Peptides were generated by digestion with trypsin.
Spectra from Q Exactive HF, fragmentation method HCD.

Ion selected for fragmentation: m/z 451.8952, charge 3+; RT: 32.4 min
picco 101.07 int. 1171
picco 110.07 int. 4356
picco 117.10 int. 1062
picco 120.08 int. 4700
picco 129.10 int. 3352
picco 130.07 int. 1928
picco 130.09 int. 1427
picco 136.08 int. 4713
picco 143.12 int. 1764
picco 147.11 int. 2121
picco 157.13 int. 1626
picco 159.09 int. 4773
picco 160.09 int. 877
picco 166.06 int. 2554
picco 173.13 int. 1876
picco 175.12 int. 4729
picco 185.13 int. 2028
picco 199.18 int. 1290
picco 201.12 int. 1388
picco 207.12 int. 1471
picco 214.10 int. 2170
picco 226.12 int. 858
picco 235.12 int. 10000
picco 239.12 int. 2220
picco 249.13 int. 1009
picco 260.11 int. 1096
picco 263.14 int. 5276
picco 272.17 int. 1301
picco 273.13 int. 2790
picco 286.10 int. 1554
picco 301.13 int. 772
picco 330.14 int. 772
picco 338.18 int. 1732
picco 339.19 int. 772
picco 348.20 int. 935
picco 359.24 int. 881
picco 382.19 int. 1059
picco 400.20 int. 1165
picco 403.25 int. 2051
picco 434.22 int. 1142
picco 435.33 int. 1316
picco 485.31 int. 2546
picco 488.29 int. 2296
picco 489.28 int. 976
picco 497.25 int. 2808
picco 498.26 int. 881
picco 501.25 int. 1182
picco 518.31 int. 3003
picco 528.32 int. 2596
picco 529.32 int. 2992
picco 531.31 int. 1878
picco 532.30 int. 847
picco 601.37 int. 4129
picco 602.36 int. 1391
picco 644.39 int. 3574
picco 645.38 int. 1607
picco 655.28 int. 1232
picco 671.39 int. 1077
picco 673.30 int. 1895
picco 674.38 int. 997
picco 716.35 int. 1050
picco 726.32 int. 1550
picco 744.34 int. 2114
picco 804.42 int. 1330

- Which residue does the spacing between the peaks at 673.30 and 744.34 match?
  With a residue mass of 71.04, alanine (A) matches the gap of 71.04.

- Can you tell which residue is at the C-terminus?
  The residue is phenylalanine (F).

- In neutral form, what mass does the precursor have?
  It comes to 1352.664 Da, via (m/z − 1.00728) × 3.

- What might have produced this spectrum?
  HTVYDGALPHPF (99%)

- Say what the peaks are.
  110.07: imm H; 120.08: imm F; 136.08: imm Y; 239.12: b2; 263.14: y2; 338.18: b3; 382.19: y3-H2O; 400.20: y3; 501.25: b4; 655.28: b6-H2O; 673.30: b6; 716.35: a7; 744.34: b7

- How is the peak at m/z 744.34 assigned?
  Ion: b7. m/z: 744.34. Corresponds to the first 7 residues (HTVYDGA), charge 1+.